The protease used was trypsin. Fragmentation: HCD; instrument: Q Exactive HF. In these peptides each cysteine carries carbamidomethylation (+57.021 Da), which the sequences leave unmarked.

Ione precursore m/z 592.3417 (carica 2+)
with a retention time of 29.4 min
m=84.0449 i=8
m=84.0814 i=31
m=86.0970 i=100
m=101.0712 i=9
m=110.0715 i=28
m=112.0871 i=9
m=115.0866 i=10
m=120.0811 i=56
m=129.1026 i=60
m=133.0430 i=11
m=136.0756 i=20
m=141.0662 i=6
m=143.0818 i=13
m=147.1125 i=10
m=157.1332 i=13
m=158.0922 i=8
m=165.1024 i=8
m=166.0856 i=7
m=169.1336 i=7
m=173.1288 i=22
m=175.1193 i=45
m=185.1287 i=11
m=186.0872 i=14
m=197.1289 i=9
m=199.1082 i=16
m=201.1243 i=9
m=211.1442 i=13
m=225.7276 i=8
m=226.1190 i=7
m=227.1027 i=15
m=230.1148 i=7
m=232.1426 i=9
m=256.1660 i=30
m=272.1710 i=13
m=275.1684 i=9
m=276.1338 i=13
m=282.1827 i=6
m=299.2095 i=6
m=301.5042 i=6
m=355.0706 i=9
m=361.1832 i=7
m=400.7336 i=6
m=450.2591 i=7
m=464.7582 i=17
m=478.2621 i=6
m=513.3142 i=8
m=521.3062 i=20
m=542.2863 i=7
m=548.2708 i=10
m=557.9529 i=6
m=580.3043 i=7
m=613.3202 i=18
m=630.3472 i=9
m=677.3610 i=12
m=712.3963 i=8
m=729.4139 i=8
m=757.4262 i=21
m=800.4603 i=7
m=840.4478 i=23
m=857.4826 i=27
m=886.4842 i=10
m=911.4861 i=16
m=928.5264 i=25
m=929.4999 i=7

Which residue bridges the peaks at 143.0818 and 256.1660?
The spacing of 113.0842 matches leucine or isoleucine (L/I), whose residue mass is 113.0841.

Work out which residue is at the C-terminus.
Residue: arginine (R).

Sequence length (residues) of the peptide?
Peptide length = 12 residues.

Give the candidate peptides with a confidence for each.
AAIAGAVAMRPR (prob. 0.99)

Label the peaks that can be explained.
  86.0970 immonium L/I
  112.0871 immonium R-NH3
  115.0866 a2
  143.0818 b2
  157.1332 AI-CO internal
  158.0922 y1-NH3
  175.1193 y1
  185.1287 AI internal
  256.1660 b3
  272.1710 y2
  400.7336 y7^2
  464.7582 y9^2
  521.3062 y10^2
  542.2863 y4-NH3
  613.3202 y5-NH3
  630.3472 y5
  712.3963 y6-NH3
  729.4139 y6
  800.4603 y7
  840.4478 y8-NH3
  857.4826 y8
  911.4861 y9-NH3
  928.5264 y9

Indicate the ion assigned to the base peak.
Identity of m/z 86.0970: immonium L/I - the immonium ion of leucine or isoleucine.